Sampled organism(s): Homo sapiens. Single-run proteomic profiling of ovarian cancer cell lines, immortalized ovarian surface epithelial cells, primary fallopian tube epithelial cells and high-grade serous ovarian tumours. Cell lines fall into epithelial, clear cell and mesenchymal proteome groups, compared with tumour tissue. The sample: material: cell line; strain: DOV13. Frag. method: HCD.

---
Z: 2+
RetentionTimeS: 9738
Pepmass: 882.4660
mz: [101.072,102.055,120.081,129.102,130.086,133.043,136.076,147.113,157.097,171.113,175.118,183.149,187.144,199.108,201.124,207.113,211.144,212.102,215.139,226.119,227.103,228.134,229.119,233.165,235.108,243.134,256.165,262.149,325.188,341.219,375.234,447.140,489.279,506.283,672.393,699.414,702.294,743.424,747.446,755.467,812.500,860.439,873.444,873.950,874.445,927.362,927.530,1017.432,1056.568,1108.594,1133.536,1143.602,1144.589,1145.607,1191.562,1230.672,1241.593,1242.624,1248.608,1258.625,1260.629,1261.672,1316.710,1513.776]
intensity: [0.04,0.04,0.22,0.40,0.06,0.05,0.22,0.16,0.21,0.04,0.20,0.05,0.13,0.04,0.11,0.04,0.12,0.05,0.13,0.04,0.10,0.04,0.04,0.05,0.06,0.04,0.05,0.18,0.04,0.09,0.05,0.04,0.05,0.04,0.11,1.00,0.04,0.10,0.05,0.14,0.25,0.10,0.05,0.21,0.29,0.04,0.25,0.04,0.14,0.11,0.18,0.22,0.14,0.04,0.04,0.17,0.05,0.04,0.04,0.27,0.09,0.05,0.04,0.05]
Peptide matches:
  IHGVVDSEDLPLNISR: confident
Mods: none
Chemical formula: C76H126N22O26
Theoretical neutral mass: 1762.9214 Da
Intensity explained: 46%
Backbone bonds with an ion: 11 of 15
Residues whose order the peaks leave open: I1-H2, G3-V5, P11-L12
Marked peaks: 699.41 y6, 874.45 prec-NH3²⁺ iso1, 1258.63 y11, 927.53 y8, 812.50 y7, 1143.60 y10, 873.95 prec-NH3²⁺, 175.12 y1, 262.15 y2, 1056.57 y9, 341.22 int. LNI, 489.28 y4, 1513.78 y14, 375.23 y3, 1241.59 y11-NH3, 256.17 int. GVV, 102.06 Imm-E, 325.19 int. PLN